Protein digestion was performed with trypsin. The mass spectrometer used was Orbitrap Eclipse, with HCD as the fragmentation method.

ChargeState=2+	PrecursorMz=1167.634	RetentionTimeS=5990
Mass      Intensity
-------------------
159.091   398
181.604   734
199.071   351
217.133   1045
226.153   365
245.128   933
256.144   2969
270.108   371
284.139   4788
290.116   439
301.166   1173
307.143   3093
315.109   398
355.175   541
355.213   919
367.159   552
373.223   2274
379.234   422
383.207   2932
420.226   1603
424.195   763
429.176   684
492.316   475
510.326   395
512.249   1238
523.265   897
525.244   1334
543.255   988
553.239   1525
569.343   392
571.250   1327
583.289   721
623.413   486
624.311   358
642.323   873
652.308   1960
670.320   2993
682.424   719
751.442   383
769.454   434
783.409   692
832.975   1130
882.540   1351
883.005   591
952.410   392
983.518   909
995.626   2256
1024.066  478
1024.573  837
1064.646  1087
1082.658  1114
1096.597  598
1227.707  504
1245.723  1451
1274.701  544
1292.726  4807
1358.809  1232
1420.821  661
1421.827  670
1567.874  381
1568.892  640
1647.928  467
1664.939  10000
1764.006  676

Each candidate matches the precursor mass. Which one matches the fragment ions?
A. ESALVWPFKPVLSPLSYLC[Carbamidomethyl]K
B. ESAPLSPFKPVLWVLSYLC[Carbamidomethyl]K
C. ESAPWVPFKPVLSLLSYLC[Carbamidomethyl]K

Final answer: C, ESAPWVPFKPVLSLLSYLC[Carbamidomethyl]K. Matches among the b and y ions: 8 for A, 8 for B and 15 for C.

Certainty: 99%
Fragment assignments: 159.091 [Imm-W]; 199.071 [b(2)-H2O]; 217.133 [internal PF-CO]; 226.153 [internal KP]; 245.128 [internal PF]; 256.144 [internal PW-CO]; 270.108 [b(3)-H2O]; 284.139 [internal PW]; 290.116 [y(2)-NH3]; 307.143 [y(2)]; 355.175 [internal APW]; 367.159 [b(4)-H2O]; 373.223 [internal PFK]; 383.207 [internal PWV]; 420.226 [y(3)]; 510.326 [internal PVLSL]; 543.255 [a(5)]; 553.239 [b(5)-H2O]; 569.343 [internal PFKPV]; 571.250 [b(5)]; 583.289 [y(4)]; 623.413 [internal PVLSLL]; 642.323 [a(6)]; 652.308 [b(6)-H2O]; 670.320 [b(6)]; 682.424 [internal PFKPVL]; 783.409 [y(6)]; 832.975 [b(15) 2+]; 983.518 [y(8)]; 1024.066 [y(17) 2+]; 1024.573 [y(17) 2+ isotope]; 1096.597 [y(9)]; 1274.701 [y(11)-H2O]; 1292.726 [y(11)]; 1420.821 [y(12)]; 1421.827 [y(12) isotope]; 1567.874 [y(13)]; 1647.928 [b(15)-NH3]; 1664.939 [b(15)]; 1764.006 [y(15)]